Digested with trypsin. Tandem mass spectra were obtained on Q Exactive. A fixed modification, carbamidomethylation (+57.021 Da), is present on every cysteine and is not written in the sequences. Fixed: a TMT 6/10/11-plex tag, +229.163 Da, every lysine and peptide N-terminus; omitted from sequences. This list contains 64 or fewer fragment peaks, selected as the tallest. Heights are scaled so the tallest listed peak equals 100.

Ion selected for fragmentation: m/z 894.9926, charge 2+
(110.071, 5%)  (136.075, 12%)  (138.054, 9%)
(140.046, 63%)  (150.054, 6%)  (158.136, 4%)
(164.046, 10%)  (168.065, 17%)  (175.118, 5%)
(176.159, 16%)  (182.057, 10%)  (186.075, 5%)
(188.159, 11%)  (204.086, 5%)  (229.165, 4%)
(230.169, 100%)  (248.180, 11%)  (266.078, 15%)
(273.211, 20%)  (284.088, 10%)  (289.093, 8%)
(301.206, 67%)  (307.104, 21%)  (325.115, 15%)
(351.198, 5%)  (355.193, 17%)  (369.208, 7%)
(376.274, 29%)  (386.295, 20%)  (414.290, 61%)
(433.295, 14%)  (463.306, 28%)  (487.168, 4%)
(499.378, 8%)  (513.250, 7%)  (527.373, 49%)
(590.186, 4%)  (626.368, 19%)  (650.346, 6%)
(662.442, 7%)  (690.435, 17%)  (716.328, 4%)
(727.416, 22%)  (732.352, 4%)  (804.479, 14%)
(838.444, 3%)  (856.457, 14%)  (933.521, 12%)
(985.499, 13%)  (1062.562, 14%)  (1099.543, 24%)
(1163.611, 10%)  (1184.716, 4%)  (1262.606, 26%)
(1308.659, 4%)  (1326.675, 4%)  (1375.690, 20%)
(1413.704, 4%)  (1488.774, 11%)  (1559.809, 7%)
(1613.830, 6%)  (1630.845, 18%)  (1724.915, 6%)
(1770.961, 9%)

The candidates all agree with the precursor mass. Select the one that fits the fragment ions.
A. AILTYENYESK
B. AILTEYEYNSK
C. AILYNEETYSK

C

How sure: high, 99%
Annotation: intact tag at 230.169, b1 at 301.206, b2 at 414.290, b3 at 527.373, y1 at 376.274, y2 at 463.306, y8 at 1262.606, y7 at 1099.543, y4 at 727.416, a1 at 273.211, y9 at 1375.690, a2 at 386.295, y3 at 626.368, b4 at 690.435, y5 at 856.457, b5 at 804.479, b7 at 1062.562, y6 at 985.499, immonium Y at 136.075, b6 at 933.521, y10 at 1488.774, b8 at 1163.611, a3 at 499.378, a4 at 662.442, b9-H2O at 1308.659, b9 at 1326.675, b10 at 1413.704, y5-H2O at 838.444